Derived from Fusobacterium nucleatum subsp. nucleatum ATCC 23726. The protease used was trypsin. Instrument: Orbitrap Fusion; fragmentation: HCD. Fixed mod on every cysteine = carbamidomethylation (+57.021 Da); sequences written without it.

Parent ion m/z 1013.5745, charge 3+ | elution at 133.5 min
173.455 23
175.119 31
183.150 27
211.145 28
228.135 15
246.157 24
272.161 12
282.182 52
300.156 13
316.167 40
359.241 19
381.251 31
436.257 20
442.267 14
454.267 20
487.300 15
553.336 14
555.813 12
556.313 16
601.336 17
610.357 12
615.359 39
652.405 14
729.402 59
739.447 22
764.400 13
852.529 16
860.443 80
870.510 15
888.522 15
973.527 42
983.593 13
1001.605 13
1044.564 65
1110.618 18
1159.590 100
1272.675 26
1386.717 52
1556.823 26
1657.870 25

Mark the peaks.
175.119 y1; 246.157 y2; 359.241 y3; 487.300 y4; 615.359 y6; 729.402 y7; 860.443 y8; 973.527 y9; 1044.564 y10; 1159.590 y11; 1272.675 y12; 1386.717 y13; 1556.823 y15; 1657.870 y16; 888.522 b9; 1001.605 b10; 316.167 b3-H2O; 601.336 b6-H2O; 870.510 b9-H2O; 983.593 b10-H2O; 183.150 int. LP-CO; 211.145 int. LP; 228.135 int. IN; 272.161 int. TAV; 282.182 int. PIA; 300.156 int. IDA; 381.251 int. GLLP

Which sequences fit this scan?
FSVLTAVGLLPIAVTGINIDALMNGAQIAR (confidence 99%)

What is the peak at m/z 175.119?
The annotation at m/z 175.119 is y1, which stands for the last residue (R), charge 1+.

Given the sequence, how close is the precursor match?
Computed m/z 1013.5739, giving +0.6 ppm error.

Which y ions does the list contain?
y1, y2, y3, y4, y6, y7, y8, y9, y10, y11, y12, y13, y15 and y16.